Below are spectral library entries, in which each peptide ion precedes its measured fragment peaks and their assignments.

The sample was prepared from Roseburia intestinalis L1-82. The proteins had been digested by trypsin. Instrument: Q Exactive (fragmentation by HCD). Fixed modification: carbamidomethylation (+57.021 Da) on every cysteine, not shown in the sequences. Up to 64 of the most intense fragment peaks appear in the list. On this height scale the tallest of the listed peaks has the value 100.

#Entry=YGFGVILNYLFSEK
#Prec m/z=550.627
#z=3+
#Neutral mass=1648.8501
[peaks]
136.076 = 100 [immonium Y];
510.255 = 53 [y4+];
363.187 = 45 [y3+];
120.081 = 44 [immonium F];
623.340 = 39 [y5+];
496.255 = 34 [a5+];
239.095 = 31;
524.250 = 26 [b5+];
900.444 = 23 [y7+];
129.102 = 21 [y1-H2O+];
391.197 = 20 [int. LNY];
786.402 = 19 [y6+];
258.145 = 17 [y2-H2O+];
147.113 = 17 [y1+];
361.187 = 16 [int. GFGV];
425.181 = 15 [b4+];
228.134 = 15 [int. LN];
250.118 = 14 [int. NY-CO];
479.228 = 13;
262.118 = 13 [int. GFG];
278.113 = 13 [int. NY];
883.420 = 13 [y7-NH3+];
637.334 = 13 [b6+];
205.097 = 12 [int. GF];
609.340 = 12 [a6+];
276.155 = 12 [y2+];
493.245 = 11;
333.192 = 11;
275.139 = 11;
592.314 = 10;
130.086 = 10 [y1-NH3+];
492.244 = 9 [y4-H2O+];
259.145 = 9;
225.043 = 9;
346.176 = 9;
249.159 = 9 [int. YL-CO];
1014.533 = 8;
221.092 = 8 [b2+];
422.206 = 8;
346.140 = 7;
277.155 = 7 [int. YL];
299.061 = 7;
446.275 = 7;
996.503 = 7 [y8-NH3+];
221.084 = 6;
619.323 = 6 [b6-H2O+];
304.166 = 6 [int. FGV];
233.092 = 6;
119.049 = 6;
213.159 = 4 [int. VI];
199.180 = 4 [int. IL-CO];
1013.532 = 4 [y8+];
323.140 = 4;
459.261 = 4;
240.134 = 4;
474.272 = 3;
136.070 = 3;
368.159 = 3 [b3+];
235.108 = 3 [int. FS];
177.102 = 3 [int. GF-CO];
227.176 = 3 [int. IL];
397.186 = 3 [a4+];
167.055 = 3;
329.000 = 3
Certainty: high

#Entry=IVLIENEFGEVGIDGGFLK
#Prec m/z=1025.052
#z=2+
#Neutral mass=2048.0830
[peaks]
213.160 = 100 [b2+];
326.243 = 60 [b3+];
185.165 = 45 [a2+];
806.440 = 35 [y8+];
521.308 = 32 [y5+];
1091.573 = 31 [y11+];
1238.641 = 27 [y12+];
199.180 = 23 [int. LI-CO];
636.334 = 21 [y6+];
905.509 = 18 [y9+];
1610.769 = 18 [y15+];
1481.726 = 15 [y14+];
227.175 = 14 [int. LI];
243.134 = 10 [int. IE];
244.093 = 10 [int. EN];
1367.684 = 10 [y13+];
260.197 = 8 [y2+];
281.222 = 8;
356.217 = 8 [int. LIE];
1593.757 = 7 [y15-H2O+ 13C];
357.176 = 7 [int. IEN];
147.113 = 6 [y1+];
1723.855 = 6 [y16+];
455.286 = 6 [int. VLIE];
262.118 = 6 [int. GGF];
1034.554 = 6 [y10+];
464.287 = 6 [y4+];
373.134 = 5 [int. ENE];
439.327 = 5 [b4+];
411.333 = 5 [a4+];
749.417 = 5 [y7+];
1592.760 = 5 [y15-H2O+];
407.265 = 5 [y3+];
486.220 = 5 [int. IENE];
215.139 = 5 [int. IE-CO];
599.304 = 5;
811.455 = 5 [b7+];
342.202 = 5;
355.124 = 4 [int. ENE-H2O];
175.119 = 4;
377.145 = 4 [int. DGGF];
312.155 = 4;
391.161 = 4 [int. NEF];
213.087 = 4;
226.082 = 4 [int. EN-H2O];
1464.704 = 3 [y14-NH3+];
470.260 = 3 [int. LIEN];
201.123 = 3;
1349.669 = 3 [y13-H2O+];
334.140 = 3 [int. EFG];
286.139 = 3 [int. GEV];
547.252 = 3;
1836.940 = 3 [y17+];
1214.169 = 3;
1178.646 = 3;
143.118 = 3;
216.098 = 3 [int. EN-CO];
183.113 = 3;
187.071 = 3 [int. GE];
183.149 = 3;
197.128 = 3;
490.231 = 3;
1016.547 = 2;
502.193 = 2
Certainty: high

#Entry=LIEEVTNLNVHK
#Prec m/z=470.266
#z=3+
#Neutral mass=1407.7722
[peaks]
199.180 = 100 [a2+];
259.092 = 38 [int. EE];
825.457 = 28 [y7+];
284.172 = 28 [y2+];
231.097 = 23 [int. EE-CO];
110.071 = 22 [immonium H];
147.113 = 19 [y1+];
227.175 = 17 [b2+];
129.102 = 16 [y1-H2O+];
201.123 = 15 [int. VT];
241.082 = 14 [int. EE-H2O];
243.134 = 13 [int. IE];
497.284 = 13 [y4+];
266.161 = 13 [y2-H2O+];
724.410 = 13 [y6+];
130.086 = 12 [y1-NH3+];
215.139 = 12 [int. IE-CO];
102.055 = 11 [immonium E];
120.081 = 11;
216.098 = 10 [int. TN];
924.526 = 10 [y8+];
610.367 = 10 [y5+];
136.076 = 9;
413.231 = 8 [y7++];
213.087 = 8;
183.113 = 7 [int. VT-H2O];
340.149 = 7 [int. EEV-H2O];
312.155 = 7;
173.128 = 7 [int. VT-CO];
372.176 = 7 [int. IEE];
195.076 = 6;
383.240 = 6 [y3+];
156.077 = 5;
808.431 = 5 [y7-NH3+];
441.198 = 5;
462.767 = 5 [y8++];
707.382 = 5 [y6-NH3+];
143.118 = 5;
237.134 = 5 [int. VH];
423.186 = 4;
228.134 = 4 [int. NL];
583.305 = 4 [y10-H2O++ 13C];
358.160 = 4 [int. EEV];
175.119 = 4;
229.118 = 4 [int. EV];
150.988 = 4;
167.081 = 4;
1053.562 = 3 [y9+];
127.050 = 3;
244.093 = 3;
582.803 = 3 [y10-H2O++];
351.178 = 3 [int. NVH];
294.145 = 3;
145.061 = 3;
356.217 = 3 [b3+];
480.256 = 3 [y4-NH3+];
485.259 = 3 [b4+];
101.006 = 3;
780.424 = 3;
527.290 = 3 [y9++];
186.124 = 3;
404.718 = 2 [y7-NH3++];
149.023 = 2;
679.351 = 2
Certainty: high

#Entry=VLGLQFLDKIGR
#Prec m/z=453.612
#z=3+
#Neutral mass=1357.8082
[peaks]
185.165 = 100 [a2+];
143.118 = 60 [int. LG-CO];
101.071 = 58 [immonium Q];
848.498 = 52 [y7+];
573.835 = 38 [y10++];
701.429 = 38 [y6+];
588.346 = 34 [y5+];
473.319 = 32 [y4+];
171.113 = 29 [int. LG];
480.271 = 26 [y8-NH3++];
299.171 = 25 [int. GLQ];
479.777 = 23 [y8-H2O++];
213.159 = 21 [b2+];
232.140 = 20 [y2+];
129.102 = 15;
976.556 = 15 [y8+];
120.081 = 15 [immonium F];
345.224 = 12 [y3+];
630.376 = 11 [y11++];
488.782 = 11 [y8++];
959.531 = 11 [y8-NH3+];
175.119 = 10 [y1+];
242.149 = 9 [int. LQ];
545.324 = 8 [y9++];
424.753 = 7 [y7++];
248.139 = 7 [int. QF-CO];
446.240 = 6 [int. GLQF];
134.993 = 6;
150.988 = 6;
244.129 = 5 [int. DK];
188.139 = 5;
231.113 = 5;
278.153 = 4;
131.118 = 4;
284.196 = 4 [int. LGL];
233.164 = 4;
633.364 = 4;
515.282 = 4;
565.324 = 4 [y10-NH3++];
351.218 = 3 [y6++];
270.181 = 3 [b3+];
147.113 = 3;
136.076 = 3;
276.134 = 3 [int. QF];
628.363 = 3;
243.133 = 3;
732.432 = 3;
301.222 = 3;
215.113 = 3 [y2-NH3+];
389.217 = 3 [int. LQF];
958.541 = 3 [y8-H2O+];
412.255 = 3 [int. LGLQ];
230.128 = 2;
520.278 = 2;
153.004 = 2;
300.956 = 2;
571.319 = 2 [y5-NH3+];
418.244 = 2;
372.190 = 2;
556.317 = 2;
559.323 = 2;
158.092 = 2 [y1-NH3+];
94.278 = 2;
401.217 = 2
Certainty: high

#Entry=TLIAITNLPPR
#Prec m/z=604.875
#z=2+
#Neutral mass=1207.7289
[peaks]
86.097 = 100 [immonium L/I];
187.144 = 61 [a2+];
215.139 = 41 [b2+];
120.081 = 30;
129.102 = 23;
881.519 = 22 [y8+];
369.224 = 21 [y3+];
697.398 = 21 [y6+];
136.076 = 17;
84.081 = 17;
994.603 = 16 [y9+];
810.482 = 15 [y7+];
328.223 = 13 [b3+];
110.071 = 12;
147.113 = 11;
199.180 = 10 [int. LI-CO];
101.071 = 9;
175.119 = 9 [y1+];
84.045 = 8;
352.197 = 8 [y3-NH3+];
130.086 = 8;
185.128 = 7 [int. IA];
143.118 = 7;
543.303 = 7;
399.259 = 6 [b4+];
596.350 = 6 [y5+];
173.128 = 6;
169.133 = 6;
197.128 = 6 [b2-H2O+];
157.133 = 5 [int. IA-CO];
102.055 = 5;
268.165 = 4 [int. AIT-H2O];
201.123 = 4;
183.149 = 4 [int. LP-CO];
227.175 = 4 [int. LI];
482.309 = 4 [y4+];
272.172 = 3 [y2+];
104.053 = 3;
87.056 = 3 [immonium N];
381.249 = 3 [b4-H2O+];
181.097 = 3;
159.091 = 3;
283.111 = 3;
234.145 = 3;
130.065 = 3;
171.112 = 3;
219.113 = 2;
211.144 = 2 [int. LP];
207.113 = 2;
286.176 = 2 [int. AIT];
457.252 = 2;
872.412 = 2;
214.100 = 2;
216.098 = 2 [int. TN];
310.176 = 2;
283.201 = 2;
115.087 = 2;
129.066 = 2;
229.118 = 2;
1085.602 = 2;
899.445 = 2;
298.212 = 2 [int. LIA];
92.139 = 2;
310.212 = 2 [b3-H2O+]
Certainty: fairly high
Competing matches: TLLAITNLPPR - very low

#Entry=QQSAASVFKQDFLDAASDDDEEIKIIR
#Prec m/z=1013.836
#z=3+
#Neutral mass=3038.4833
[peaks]
1332.664 = 100 [y11+];
1403.701 = 57 [y12+];
398.166 = 53 [b4-NH3+];
1589.764 = 49 [y14+];
1474.737 = 47 [y13+];
469.203 = 39 [b5-NH3+];
1245.633 = 38 [y10+];
380.156 = 37;
327.129 = 32 [b3-NH3+];
240.097 = 32 [b2-NH3+];
257.124 = 31 [b2+];
1130.604 = 30 [y9+];
900.551 = 29 [y7+];
401.286 = 28 [y3+];
529.382 = 28 [y4+];
309.119 = 27;
1015.578 = 27 [y8+];
239.113 = 24 [b2-H2O+];
288.203 = 23 [y2+];
642.465 = 20 [y5+];
771.508 = 19 [y6+];
1173.556 = 19 [b11-NH3+];
356.217 = 18;
1702.846 = 17 [y15+];
654.319 = 17 [b7-H2O+];
801.386 = 17 [b8-H2O+];
538.224 = 17;
468.219 = 17 [b5-H2O+];
1392.192 = 16 [y25++];
455.286 = 16;
637.292 = 16;
894.435 = 16;
666.835 = 15 [y11++];
276.170 = 14 [int. FK];
397.182 = 13 [b4-H2O+];
519.256 = 12 [int. FKQD];
1007.834 = 12 [precursor-H2O+++];
1278.141 = 12;
326.146 = 12 [b3-H2O+];
1184.585 = 11 [y20++];
227.175 = 11 [int. II];
1387.701 = 11;
702.352 = 11 [y12++];
747.367 = 11;
818.406 = 11;
1313.153 = 10 [y23++];
556.234 = 10 [b6-NH3+];
211.119 = 10;
565.807 = 10 [y9++];
1849.926 = 10 [y16+];
555.253 = 9 [b6-H2O+];
1348.678 = 9 [y24++];
352.162 = 9;
344.156 = 9 [b3+];
632.342 = 9;
1002.160 = 9;
1548.728 = 9 [b14-NH3+];
586.788 = 9 [b11-H2O++];
1964.942 = 8 [y17+];
244.092 = 8 [int. QD];
1151.575 = 8;
1458.744 = 8;
636.307 = 8;
376.186 = 8 [int. DFL]
Certainty: high